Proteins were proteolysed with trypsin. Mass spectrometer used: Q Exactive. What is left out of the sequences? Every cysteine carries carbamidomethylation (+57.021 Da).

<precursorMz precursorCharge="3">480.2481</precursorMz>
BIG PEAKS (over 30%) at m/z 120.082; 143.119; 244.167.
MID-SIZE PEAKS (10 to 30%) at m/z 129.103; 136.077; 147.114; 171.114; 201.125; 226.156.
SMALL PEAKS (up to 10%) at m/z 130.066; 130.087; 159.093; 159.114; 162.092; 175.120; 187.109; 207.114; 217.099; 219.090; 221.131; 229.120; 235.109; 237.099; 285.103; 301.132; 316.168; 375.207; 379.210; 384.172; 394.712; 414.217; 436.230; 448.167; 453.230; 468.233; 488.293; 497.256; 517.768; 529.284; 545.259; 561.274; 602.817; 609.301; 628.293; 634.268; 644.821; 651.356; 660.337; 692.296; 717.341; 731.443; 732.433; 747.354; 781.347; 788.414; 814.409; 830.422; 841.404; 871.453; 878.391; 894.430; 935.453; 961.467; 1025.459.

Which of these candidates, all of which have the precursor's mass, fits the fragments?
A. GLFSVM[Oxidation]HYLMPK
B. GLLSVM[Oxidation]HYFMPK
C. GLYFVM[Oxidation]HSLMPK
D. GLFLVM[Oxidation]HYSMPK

A; GLFSVM[Oxidation]HYLMPK.

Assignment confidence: 99%
Assignments: immonium F 120.082; a_2 143.119; y_2 244.167; y_1-18 129.103; y_1 147.114; b_2 171.114; y_2-18 226.156; immonium Y 136.077; y_6 788.414; int SV-28 159.114; y_3 375.207; y_1-17 130.087; int FS-28 207.114; y_9^2 561.274; y_5 651.356; y_9-64^2 529.284; y_7-64 871.453; int FS 235.109; y_7^2 468.233; y_6^2 394.712; y_7 935.453; int HYLM 545.259; int HYL 414.217; y_7-64^2 436.230; int SV 187.109; y_4 488.293; int HY 301.132; int M[Oxidation]HY 448.167; y_8^2 517.768; int M[Oxidation]H 285.103; int VM[Oxidation]H 384.172; int FS-18 217.099